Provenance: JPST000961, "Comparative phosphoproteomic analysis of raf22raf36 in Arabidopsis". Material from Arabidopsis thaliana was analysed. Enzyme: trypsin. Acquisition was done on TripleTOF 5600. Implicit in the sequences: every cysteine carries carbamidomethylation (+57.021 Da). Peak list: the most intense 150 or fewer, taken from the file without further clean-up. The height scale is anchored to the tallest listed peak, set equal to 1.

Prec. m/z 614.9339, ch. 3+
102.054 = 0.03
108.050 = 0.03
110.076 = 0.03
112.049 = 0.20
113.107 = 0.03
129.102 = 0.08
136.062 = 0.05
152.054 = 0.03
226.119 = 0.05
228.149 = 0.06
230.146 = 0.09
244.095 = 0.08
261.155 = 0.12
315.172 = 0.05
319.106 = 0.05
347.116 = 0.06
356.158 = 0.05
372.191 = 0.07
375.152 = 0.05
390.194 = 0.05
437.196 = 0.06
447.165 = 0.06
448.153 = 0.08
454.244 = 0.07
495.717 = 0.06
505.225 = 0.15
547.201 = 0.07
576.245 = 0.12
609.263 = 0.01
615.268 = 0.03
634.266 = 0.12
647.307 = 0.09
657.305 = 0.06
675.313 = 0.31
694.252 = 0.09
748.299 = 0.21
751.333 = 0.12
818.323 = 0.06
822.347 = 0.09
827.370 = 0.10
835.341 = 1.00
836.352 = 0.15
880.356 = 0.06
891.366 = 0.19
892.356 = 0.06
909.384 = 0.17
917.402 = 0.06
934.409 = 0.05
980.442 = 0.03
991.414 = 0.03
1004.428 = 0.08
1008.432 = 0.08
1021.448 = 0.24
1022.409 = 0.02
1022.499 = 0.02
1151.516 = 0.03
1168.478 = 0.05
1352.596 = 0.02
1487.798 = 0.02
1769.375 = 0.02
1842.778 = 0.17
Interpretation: KTGCEVM[Oxidation]SVSNEDENK [99%]
Molecular formula: C71H119N21O32S2
Theoretical neutral mass: 1841.7771 Da
Error: +1.5 ppm
Intensity explained: 72%
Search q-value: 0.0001
Order taken from the database: K1-T2, G3-E5, N15-K16
Marked peaks:
835.341 → y7+
675.313 → b6+
1021.448 → y9+
748.299 → y6+
891.366 → b8-H2O+
909.384 → b8+
1842.778 → precursor+
836.352 → y7+ M+1
505.225 → y4+
576.245 → b5+
634.266 → y5+
261.155 → y2+
230.146 → b2+
822.347 → b7+
129.102 → y1-H2O+
244.095 → internal NE
1004.428 → y9-NH3+
1008.432 → b9+
448.153 → internal TGCE
372.191 → y3-H2O+
495.717 → b9-H2O++
657.305 → b6-H2O+
818.323 → y7-NH3+
892.356 → b8-NH3+
934.409 → y8+
319.106 → internal TGC
390.194 → y3+
1168.478 → y10+
102.054 → Imm-E
980.442 → a9+
991.414 → b9-NH3+
609.263 → precursor-NH3+++